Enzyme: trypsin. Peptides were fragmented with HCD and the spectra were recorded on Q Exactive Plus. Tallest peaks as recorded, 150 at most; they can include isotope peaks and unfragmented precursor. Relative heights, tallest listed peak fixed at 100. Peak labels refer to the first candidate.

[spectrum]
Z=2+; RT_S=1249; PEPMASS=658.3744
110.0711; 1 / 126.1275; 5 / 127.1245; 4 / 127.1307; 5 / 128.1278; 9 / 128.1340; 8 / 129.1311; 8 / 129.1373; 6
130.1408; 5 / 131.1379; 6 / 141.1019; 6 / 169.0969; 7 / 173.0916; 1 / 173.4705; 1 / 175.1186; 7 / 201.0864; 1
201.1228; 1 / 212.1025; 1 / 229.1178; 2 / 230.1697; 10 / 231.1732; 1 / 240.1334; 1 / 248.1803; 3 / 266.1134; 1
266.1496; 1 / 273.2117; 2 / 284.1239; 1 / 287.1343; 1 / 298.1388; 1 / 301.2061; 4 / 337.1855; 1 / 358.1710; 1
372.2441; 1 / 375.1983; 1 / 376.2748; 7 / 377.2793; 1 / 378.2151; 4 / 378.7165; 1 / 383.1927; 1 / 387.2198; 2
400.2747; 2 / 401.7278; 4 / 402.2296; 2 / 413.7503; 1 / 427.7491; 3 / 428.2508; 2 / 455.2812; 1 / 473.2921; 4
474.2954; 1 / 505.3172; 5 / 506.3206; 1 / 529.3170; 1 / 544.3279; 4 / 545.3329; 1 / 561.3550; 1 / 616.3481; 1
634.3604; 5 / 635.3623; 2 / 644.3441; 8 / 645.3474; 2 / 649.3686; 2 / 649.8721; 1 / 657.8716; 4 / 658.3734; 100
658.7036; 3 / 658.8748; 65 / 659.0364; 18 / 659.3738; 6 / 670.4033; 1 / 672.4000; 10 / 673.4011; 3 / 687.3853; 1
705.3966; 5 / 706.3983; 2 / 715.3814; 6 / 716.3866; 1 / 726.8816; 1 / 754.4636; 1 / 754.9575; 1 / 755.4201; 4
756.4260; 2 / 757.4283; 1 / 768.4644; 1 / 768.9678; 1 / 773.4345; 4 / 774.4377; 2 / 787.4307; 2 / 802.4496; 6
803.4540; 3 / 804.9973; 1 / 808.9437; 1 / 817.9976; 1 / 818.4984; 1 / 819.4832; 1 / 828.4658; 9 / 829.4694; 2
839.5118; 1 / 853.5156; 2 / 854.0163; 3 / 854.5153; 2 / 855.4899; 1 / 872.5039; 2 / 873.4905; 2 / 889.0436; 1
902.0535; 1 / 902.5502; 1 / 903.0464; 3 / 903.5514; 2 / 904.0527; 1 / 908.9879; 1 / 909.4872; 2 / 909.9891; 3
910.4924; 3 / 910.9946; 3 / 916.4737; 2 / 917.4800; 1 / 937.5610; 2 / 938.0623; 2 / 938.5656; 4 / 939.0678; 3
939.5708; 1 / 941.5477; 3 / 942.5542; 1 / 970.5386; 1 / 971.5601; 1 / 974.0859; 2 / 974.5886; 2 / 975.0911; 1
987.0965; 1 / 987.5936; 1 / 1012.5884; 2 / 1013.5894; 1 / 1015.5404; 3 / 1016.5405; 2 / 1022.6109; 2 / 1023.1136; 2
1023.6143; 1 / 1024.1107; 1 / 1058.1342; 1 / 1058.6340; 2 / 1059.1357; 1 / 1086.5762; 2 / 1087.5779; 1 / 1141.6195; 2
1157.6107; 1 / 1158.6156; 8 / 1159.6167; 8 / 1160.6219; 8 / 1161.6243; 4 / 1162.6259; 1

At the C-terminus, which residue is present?
That is arginine (R).

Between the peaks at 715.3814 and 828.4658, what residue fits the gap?
The residue mass of leucine or isoleucine (L/I) is 113.0841, which matches the gap of 113.0844.

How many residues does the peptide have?
10 residues.

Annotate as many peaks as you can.
- y1 +R, 175.1186
- y3 +AE, 375.1983
- y6 +AII, 672.4000
- y7 +D, 787.4307
- y8 +E, 916.4737
- y9 +V, 1015.5404
- b1 +(+229.16)-A, 301.2061
- b2 +V, 400.2747
- b3 +E, 529.3170
- b4 +D, 644.3441
- b5 +A, 715.3814
- b6 +I, 828.4658
- b7 +I, 941.5477
- b8 +A, 1012.5884
- b9 +E, 1141.6195
- y2-NH3, 287.1343
- y3-NH3, 358.1710
- a1, 273.2117
- a4, 616.3481
- a5, 687.3853
- precursor-H2O^2, 649.3686
- precursor^2, 658.3734
- whole tag, 230.1697
- reporter ion, 126.1275
- reporter ion, 127.1245
- reporter ion, 127.1307
- reporter ion, 128.1278
- reporter ion, 128.1340
- reporter ion, 129.1311
- reporter ion, 129.1373
- reporter ion, 130.1408
- reporter ion, 131.1379
- whole tag isotope, 231.1732
- b4 isotope, 645.3474
- precursor-H2O^2 isotope, 649.8721
- precursor^2 isotope, 658.8748
- precursor^2 2nd isotope, 659.3738
- y6 isotope, 673.4011
- b5 isotope, 716.3866
- b6 isotope, 829.4694
- y8 isotope, 917.4800
- b7 isotope, 942.5542
- b8 isotope, 1013.5894
- y9 isotope, 1016.5405

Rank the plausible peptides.
(+229.16)-AVEDAIIAER
Probability correct: 99%
Next best: none

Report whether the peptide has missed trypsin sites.
Zero.